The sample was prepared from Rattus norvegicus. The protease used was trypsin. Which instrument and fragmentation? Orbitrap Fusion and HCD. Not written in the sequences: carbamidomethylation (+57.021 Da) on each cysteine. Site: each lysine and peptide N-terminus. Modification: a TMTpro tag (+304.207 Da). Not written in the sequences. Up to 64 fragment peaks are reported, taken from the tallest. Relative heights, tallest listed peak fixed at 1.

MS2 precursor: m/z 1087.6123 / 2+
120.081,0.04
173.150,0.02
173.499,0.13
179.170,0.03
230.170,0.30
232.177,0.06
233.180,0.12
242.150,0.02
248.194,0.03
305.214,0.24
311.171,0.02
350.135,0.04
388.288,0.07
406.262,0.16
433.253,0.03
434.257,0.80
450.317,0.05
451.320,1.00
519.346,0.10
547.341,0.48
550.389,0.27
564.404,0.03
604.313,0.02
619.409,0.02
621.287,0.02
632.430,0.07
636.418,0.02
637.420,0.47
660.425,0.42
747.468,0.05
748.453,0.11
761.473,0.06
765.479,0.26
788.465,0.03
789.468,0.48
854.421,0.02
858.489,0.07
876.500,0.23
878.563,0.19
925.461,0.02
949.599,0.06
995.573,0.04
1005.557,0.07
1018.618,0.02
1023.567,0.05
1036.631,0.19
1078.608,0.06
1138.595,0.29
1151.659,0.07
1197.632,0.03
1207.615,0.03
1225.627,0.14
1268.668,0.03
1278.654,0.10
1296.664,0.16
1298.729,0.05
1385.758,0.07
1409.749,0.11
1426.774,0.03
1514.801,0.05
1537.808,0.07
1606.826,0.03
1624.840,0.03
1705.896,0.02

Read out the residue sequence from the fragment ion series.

The precursor at m/z 1087.6123, charge 2+, has a neutral mass of 2173.210 Da.

y series from the C-terminal end, starting value H2O + H+ (19.018):
y1 451.320: +432.302 = K(+304.21)
y2 550.389: +99.069 = V
y3 637.420: +87.031 = S
y4 765.479: +128.059 = Q
y5 878.563: +113.084 = L/I
y6 949.599: +71.036 = A
y7 1036.631: +87.032 = S
y8 1151.659: +115.028 = D
y9 1298.729: +147.070 = F
y10 1385.758: +87.029 = S
y11 1514.801: +129.043 = E
Beyond the last y ion, up to the whole peptide (MH+): 659.42 = a gap, not read here

The b-ion series, read from the N-terminus, with a start of 1.007 (one proton):
b1 434.257: +433.250 = E with the terminal +304.21
b2 547.341: +113.084 = L/I
b3 660.425: +113.084 = L/I
b4 789.468: +129.043 = E
b5 876.500: +87.032 = S
b6 1023.567: +147.067 = F
b7 1138.595: +115.028 = D
b8 1225.627: +87.032 = S
b9 1296.664: +71.037 = A
b10 1409.749: +113.085 = L/I
b11 1537.808: +128.059 = Q
b12 1624.840: +87.032 = S
The last b ion falls 531.37 short of MH+ minus water, which corresponds to a gap that could be K(+304.21) + V

Answer: the peptide is ELLESFDSALQSVK, with calculated mass 2173.213 Da. The masses do not tell L from I, so that choice is not read from the ladders.

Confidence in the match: 99%
Matched peaks:
* 120.081 = immonium F
* 242.150 = LQ internal
* 305.214 = cleaved tag
* 350.135 = SFD internal
* 406.262 = a1
* 434.257 = b1
* 451.320 = y1
* 519.346 = a2
* 547.341 = b2
* 550.389 = y2
* 619.409 = y3-H2O
* 632.430 = a3
* 637.420 = y3
* 660.425 = b3
* 747.468 = y4-H2O
* 748.453 = y4-NH3
* 761.473 = a4
* 765.479 = y4
* 789.468 = b4
* 858.489 = b5-H2O
* 876.500 = b5
* 878.563 = y5
* 949.599 = y6
* 995.573 = a6
* 1005.557 = b6-H2O
* 1018.618 = y7-H2O
* 1023.567 = b6
* 1036.631 = y7
* 1078.608 = prec-H2O²⁺
* 1138.595 = b7
* 1151.659 = y8
* 1197.632 = a8
* 1207.615 = b8-H2O
* 1225.627 = b8
* 1268.668 = a9
* 1278.654 = b9-H2O
* 1296.664 = b9
* 1298.729 = y9
* 1385.758 = y10
* 1409.749 = b10
* 1514.801 = y11
* 1537.808 = b11
* 1606.826 = b12-H2O
* 1624.840 = b12
* 1705.896 = b13-H2O